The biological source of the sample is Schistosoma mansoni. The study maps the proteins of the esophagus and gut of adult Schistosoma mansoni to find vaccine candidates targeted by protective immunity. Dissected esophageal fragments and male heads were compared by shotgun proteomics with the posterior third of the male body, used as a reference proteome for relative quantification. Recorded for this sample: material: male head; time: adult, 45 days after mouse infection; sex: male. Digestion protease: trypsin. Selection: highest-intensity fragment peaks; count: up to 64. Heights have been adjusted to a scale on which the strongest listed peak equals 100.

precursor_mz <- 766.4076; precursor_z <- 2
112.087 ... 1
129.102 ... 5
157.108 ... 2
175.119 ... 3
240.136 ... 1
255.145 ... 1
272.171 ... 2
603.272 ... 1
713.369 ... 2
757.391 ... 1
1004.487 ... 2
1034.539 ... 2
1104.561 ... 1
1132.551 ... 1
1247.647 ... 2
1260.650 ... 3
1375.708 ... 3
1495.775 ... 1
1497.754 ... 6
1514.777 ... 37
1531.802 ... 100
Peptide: RQNVSQYQQKPR (probable, 90%)
Modifications: none; Backbone bonds with an ion: 8 of 11; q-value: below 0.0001; Observed mass: 1530.801 Da; Order taken from the database: N3-V4, S5-Q6, Y7-Q8
Annotated peaks: y1 (175.119) | y2 (272.171) | y8 (1034.539) | y10 (1247.647) | y11 (1375.708) | b6 (713.369) | b8 (1004.487) | b9 (1132.551) | b10 (1260.650) | y1-H2O (157.108) | y2-NH3 (255.145) | a9 (1104.561) | prec (1531.802) | imm R-NH3 (112.087)